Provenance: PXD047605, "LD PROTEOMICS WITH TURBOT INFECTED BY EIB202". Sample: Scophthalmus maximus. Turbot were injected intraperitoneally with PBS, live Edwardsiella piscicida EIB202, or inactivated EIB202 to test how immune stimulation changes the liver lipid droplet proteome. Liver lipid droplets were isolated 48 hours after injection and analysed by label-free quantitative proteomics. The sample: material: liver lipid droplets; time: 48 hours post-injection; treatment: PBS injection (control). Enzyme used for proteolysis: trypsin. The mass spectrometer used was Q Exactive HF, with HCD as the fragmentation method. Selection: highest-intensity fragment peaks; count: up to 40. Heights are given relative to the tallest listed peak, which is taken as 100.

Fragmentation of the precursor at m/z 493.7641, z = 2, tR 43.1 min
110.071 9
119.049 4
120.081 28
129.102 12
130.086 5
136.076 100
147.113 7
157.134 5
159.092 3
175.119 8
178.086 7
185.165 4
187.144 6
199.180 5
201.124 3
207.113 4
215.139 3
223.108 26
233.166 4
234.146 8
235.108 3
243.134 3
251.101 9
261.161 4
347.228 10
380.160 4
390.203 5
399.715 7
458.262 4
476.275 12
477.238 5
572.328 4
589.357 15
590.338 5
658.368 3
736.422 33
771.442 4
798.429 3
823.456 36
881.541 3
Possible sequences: {"YSFLELSK": 0.99}
Chemical formula: C47H71N9O14
Calculated monoisotopic mass: 985.5120 Da
Precursor error: +1.6 ppm
Share of listed intensity explained: 82%
Bond coverage: 7 of 7
Measured neutral mass: 985.514 Da
Termini: one end was not made by the enzyme
Residues whose order the peaks leave open: none
Marked peaks: 147.11 y1 | 234.15 y2 | 347.23 y3 | 476.28 y4 | 589.36 y5 | 736.42 y6 | 823.46 y7 | 251.10 b2 | 129.10 y1-H2O | 130.09 y1-NH3 | 458.26 y4-H2O | 572.33 y5-NH3 | 380.16 b3-H2O | 223.11 a2 | 201.12 internal-LS | 207.11 internal-SF-CO | 215.14 internal-LE-CO | 233.17 internal-FL-CO | 235.11 internal-SF | 243.13 internal-LE | 261.16 internal-FL | 390.20 internal-FLE | 477.24 internal-SFLE | 120.08 imm F | 136.08 imm Y